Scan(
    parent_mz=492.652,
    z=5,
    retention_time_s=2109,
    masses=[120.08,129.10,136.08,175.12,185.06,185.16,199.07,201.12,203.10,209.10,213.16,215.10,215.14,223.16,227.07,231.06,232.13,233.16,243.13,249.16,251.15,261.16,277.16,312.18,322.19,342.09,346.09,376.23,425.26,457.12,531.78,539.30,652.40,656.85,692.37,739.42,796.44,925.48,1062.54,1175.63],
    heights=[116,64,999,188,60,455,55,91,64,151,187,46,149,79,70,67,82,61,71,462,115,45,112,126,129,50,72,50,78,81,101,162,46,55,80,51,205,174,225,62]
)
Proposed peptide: VLYLEDDDIAHIHEGSLNIHR (99%)
PTMs: none
Theoretical neutral mass: 2458.2241 Da
Share of listed intensity explained: 84%
Neutral mass: 2458.224 Da
Residues whose order the peaks leave open: V1-L2, Y3-I9, S16-L17
Explained peaks: 136.08 imm(Y) | 175.12 y1 | 185.16 a2 | 201.12 internal SL | 209.10 internal AH | 213.16 b2 | 215.14 internal LE-28 | 223.16 internal HI-28 | 231.06 internal DD | 243.13 internal LE | 249.16 internal LY-28 | 251.15 internal HI | 277.16 internal LY | 312.18 y2 | 322.19 internal IAH | 346.09 internal DDD | 425.26 y3 | 531.78 y9^2 | 539.30 y4 | 656.85 y11^2 | 692.37 y12^2 | 739.42 y6 | 796.44 y7 | 925.48 y8 | 1062.54 y9 | 1175.63 y10

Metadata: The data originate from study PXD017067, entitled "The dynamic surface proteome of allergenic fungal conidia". Recorded for this sample: organism: Alternaria alternata; material: resting conidia. Digestion: trypsin. Data were collected on Q Exactive.